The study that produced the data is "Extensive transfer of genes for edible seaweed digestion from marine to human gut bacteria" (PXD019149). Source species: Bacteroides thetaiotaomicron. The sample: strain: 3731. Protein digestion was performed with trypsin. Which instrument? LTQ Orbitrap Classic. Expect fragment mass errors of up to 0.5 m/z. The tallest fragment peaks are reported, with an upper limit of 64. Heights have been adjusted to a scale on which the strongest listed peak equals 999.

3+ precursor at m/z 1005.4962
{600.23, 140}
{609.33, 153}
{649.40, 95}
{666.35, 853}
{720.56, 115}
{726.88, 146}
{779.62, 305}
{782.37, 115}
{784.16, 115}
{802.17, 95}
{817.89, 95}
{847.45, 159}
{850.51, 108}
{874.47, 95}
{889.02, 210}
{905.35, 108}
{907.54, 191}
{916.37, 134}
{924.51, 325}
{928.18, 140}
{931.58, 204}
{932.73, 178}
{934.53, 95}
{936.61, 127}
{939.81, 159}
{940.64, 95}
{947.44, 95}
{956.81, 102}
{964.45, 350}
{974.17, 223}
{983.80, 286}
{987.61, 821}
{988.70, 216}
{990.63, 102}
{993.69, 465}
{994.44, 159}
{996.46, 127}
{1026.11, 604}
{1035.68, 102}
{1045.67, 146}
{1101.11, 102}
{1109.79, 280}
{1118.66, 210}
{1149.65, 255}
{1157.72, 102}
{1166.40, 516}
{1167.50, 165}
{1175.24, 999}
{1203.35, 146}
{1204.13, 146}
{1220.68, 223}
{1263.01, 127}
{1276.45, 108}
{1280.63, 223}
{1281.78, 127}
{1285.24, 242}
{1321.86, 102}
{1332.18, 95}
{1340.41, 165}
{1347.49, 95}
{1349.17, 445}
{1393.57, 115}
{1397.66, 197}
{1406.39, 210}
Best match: LVISIGKDEFNMTNMTANAGGALGYQNGK
Est. probability: 0.99
Elemental formula: C129H208N36O43S2
Calculated monoisotopic mass: 3013.4637 Da
Error: +1.0 ppm
Observed mass: 3013.467 Da
Interpreted peaks:
{600.23, 140} n/a
{609.33, 153} y5
{649.40, 95} y6-NH3
{666.35, 853} y6
{720.56, 115} n/a
{726.88, 146} y15²⁺
{779.62, 305} y7
{782.37, 115} n/a
{784.16, 115} y16²⁺
{802.17, 95} n/a
{817.89, 95} n/a
{847.45, 159} b15²⁺
{850.51, 108} y8
{874.47, 95} n/a
{889.02, 210} b16-H2O²⁺
{905.35, 108} n/a
{907.54, 191} y9
{916.37, 134} n/a
{924.51, 325} b17-H2O²⁺
{928.18, 140} n/a
{931.58, 204} n/a
{932.73, 178} n/a
{934.53, 95} n/a
{936.61, 127} n/a
{939.81, 159} n/a
{940.64, 95} n/a
{947.44, 95} n/a
{956.81, 102} n/a
{964.45, 350} y10
{974.17, 223} n/a
{983.80, 286} n/a
{987.61, 821} n/a
{988.70, 216} n/a
{990.63, 102} b18²⁺
{993.69, 465} n/a
{994.44, 159} n/a
{996.46, 127} n/a
{1026.11, 604} b19²⁺
{1035.68, 102} y11
{1045.67, 146} n/a
{1101.11, 102} n/a
{1109.79, 280} b22-H2O²⁺
{1118.66, 210} b22²⁺
{1149.65, 255} y12
{1157.72, 102} n/a
{1166.40, 516} n/a
{1167.50, 165} n/a
{1175.24, 999} b23²⁺
{1203.35, 146} n/a
{1204.13, 146} n/a
{1220.68, 223} y13
{1263.01, 127} n/a
{1276.45, 108} n/a
{1280.63, 223} n/a
{1281.78, 127} n/a
{1285.24, 242} b25²⁺
{1321.86, 102} y14
{1332.18, 95} n/a
{1340.41, 165} b26-H2O²⁺
{1347.49, 95} n/a
{1349.17, 445} b26²⁺
{1393.57, 115} n/a
{1397.66, 197} n/a
{1406.39, 210} b27²⁺